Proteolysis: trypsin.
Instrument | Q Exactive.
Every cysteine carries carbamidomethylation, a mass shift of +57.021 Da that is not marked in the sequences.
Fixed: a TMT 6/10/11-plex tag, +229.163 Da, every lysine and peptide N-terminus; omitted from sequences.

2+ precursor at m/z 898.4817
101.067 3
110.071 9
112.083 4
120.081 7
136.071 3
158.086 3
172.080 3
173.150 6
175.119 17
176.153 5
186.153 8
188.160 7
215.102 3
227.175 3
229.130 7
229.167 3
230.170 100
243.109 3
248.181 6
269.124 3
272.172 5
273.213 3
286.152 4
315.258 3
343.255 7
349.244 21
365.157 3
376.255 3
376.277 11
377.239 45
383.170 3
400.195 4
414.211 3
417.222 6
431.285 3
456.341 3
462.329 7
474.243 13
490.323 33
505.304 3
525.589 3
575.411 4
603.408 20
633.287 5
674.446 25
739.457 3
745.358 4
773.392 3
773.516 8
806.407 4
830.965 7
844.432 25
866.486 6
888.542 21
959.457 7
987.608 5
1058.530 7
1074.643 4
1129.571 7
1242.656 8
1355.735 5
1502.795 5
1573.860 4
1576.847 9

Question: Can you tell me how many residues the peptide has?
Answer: Its length is 14 residues.

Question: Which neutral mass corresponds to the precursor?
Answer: 1794.949 Da. Working: subtract the proton mass 1.00728 from the m/z, then multiply by 2.

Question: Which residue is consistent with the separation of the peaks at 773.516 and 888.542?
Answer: Delta = 115.026; match: aspartate (D) (residue mass 115.027).

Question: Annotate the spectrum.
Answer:
175.12 y1 +R
417.22 y3 +NQ
377.24 b1 +F
490.32 b2 +L
603.41 b3 +L
674.45 b4 +A
773.52 b5 +V
888.54 b6 +D
987.61 b7 +V
1074.64 b8 +S
286.15 y2-NH3
400.20 y3-NH3
745.36 y7-CH4SO
844.43 y8-CH4SO
959.46 y9-CH4SO
1058.53 y10-CH4SO
1355.74 y13-CH4SO
349.24 a1
462.33 a2
575.41 a3
866.49 prec-CH4SO++
215.10 int. VD
227.18 int. LL
243.11 int. NQ
120.08 immonium F
230.17 whole tag

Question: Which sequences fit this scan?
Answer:
  FLLAVDVSASM[+15.9949]NQR (0.99)

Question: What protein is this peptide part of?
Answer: RNA-binding protein RO60 (RO60, P10155), residues 371 to 384.

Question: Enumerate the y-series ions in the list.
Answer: y1 and y3.

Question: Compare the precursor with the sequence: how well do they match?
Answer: Since the calculated m/z is 898.4823, the error works out to -0.7 ppm.

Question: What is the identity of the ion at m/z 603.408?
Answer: The ion observed at m/z 603.408 is b3. It represents the first 3 residues (FLL), charge 1+.